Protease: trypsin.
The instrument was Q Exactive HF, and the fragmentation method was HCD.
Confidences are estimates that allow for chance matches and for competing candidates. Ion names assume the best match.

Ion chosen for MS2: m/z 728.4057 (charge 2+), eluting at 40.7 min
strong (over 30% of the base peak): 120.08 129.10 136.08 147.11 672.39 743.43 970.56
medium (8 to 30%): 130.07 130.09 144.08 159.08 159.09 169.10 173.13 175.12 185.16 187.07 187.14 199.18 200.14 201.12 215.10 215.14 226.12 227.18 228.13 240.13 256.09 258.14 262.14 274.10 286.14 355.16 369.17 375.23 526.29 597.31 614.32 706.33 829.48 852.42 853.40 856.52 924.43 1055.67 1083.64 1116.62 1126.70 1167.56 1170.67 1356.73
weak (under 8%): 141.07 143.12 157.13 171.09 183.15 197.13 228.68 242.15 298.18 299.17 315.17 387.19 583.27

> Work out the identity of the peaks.
129.10 y1-18 | 130.09 y1-17 | 147.11 y1 | 215.10 b2 | 256.09 internal N[Deamidated]AS-18 | 258.14 a3 | 262.14 y2 | 274.10 internal N[Deamidated]AS | 286.14 b3 | 299.17 internal NLA | 315.17 internal SLN | 355.16 b4-18 | 375.23 y3 | 387.19 internal N[Deamidated]ASL | 526.29 internal PSLLD | 583.27 b6-17 | 672.39 y6 | 743.43 y7 | 856.52 y8 | 970.56 y9 | 1083.64 y10 | 1170.67 y11 | 1356.73 y13

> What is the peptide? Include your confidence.
VN[Deamidated]ASLNLAPSLLDK, probability 99%

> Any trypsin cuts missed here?
No missed sites.

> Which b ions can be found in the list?
b2 and b3.